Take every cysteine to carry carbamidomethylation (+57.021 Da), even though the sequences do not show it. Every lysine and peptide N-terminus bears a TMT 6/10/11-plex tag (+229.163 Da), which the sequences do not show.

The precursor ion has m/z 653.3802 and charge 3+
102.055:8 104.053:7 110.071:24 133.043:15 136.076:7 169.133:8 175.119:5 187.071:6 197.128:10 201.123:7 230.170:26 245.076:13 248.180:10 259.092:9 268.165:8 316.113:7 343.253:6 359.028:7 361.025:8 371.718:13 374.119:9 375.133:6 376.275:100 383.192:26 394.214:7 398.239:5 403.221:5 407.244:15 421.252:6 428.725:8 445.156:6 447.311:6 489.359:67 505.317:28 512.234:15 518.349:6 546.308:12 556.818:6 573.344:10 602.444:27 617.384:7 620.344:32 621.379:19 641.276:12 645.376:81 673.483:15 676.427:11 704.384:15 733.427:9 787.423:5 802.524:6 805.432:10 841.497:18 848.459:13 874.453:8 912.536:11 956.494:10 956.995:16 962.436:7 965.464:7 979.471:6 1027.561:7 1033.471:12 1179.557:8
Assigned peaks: 376.275 [y1] | 489.359 [y2] | 602.444 [y3] | 673.483 [y4] | 802.524 [y5] | 546.308 [b4] | 645.376 [b5] | 841.497 [b7] | 912.536 [b8] | 1027.561 [b9] | 617.384 [a5] | 268.165 [int(PVA)] | 316.113 [int(ADE)] | 374.119 [int(DEE)] | 383.192 [int(PVAD)] | 445.156 [int(ADEE)] | 512.234 [int(PVADE)] | 641.276 [int(PVADEE)] | 102.055 [imm E] | 230.170 [cleaved tag]
Putative peptide: GTGTVPVADEEALLK - 0.99
Mass error: +2.6 ppm | Intensity explained: 51% | Backbone bonds with an ion: 10 of 14 | Order not shown by the fragments: G1-T4, P6-V7

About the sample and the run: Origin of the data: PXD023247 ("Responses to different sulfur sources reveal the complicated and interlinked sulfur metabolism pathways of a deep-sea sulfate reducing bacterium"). The sample under study is from Oceanidesulfovibrio marinus. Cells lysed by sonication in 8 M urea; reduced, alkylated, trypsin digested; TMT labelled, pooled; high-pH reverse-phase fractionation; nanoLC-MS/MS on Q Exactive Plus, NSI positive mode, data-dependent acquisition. Recorded for this sample: run type: fraction series; strain: CS1; material: cells. Proteolytic enzyme: trypsin. Acquired on Q Exactive Plus with HCD.